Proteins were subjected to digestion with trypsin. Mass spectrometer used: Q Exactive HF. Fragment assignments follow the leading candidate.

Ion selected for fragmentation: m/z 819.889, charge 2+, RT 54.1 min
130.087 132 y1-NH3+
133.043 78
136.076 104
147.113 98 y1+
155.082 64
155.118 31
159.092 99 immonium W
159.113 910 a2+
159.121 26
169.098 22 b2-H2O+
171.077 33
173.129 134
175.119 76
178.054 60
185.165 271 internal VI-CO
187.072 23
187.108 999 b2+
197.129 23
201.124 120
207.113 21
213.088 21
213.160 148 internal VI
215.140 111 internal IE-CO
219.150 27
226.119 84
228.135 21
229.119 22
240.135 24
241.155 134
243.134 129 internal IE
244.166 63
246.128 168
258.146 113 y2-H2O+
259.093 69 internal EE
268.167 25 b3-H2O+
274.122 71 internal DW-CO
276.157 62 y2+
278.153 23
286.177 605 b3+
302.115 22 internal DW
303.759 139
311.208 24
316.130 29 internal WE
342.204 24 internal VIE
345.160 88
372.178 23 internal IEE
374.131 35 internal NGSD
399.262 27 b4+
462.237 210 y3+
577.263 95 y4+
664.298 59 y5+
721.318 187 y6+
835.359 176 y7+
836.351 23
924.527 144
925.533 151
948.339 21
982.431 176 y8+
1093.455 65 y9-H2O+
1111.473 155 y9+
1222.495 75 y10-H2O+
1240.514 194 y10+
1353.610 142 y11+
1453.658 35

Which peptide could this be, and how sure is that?
SVVIEEFNGSDWEK
Assignment confidence: secure, 99%

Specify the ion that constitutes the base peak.
m/z 187.108 is identified as b2+, representing the first 2 residues (SV), charge 1+.

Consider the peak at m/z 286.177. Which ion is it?
The peak at m/z 286.177 belongs to b3+, i.e. the first 3 residues (SVV), charge 1+.

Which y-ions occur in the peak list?
y1, y2, y3, y4, y5, y6, y7, y8, y9, y10 and y11.

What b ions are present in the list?
b2, b3 and b4.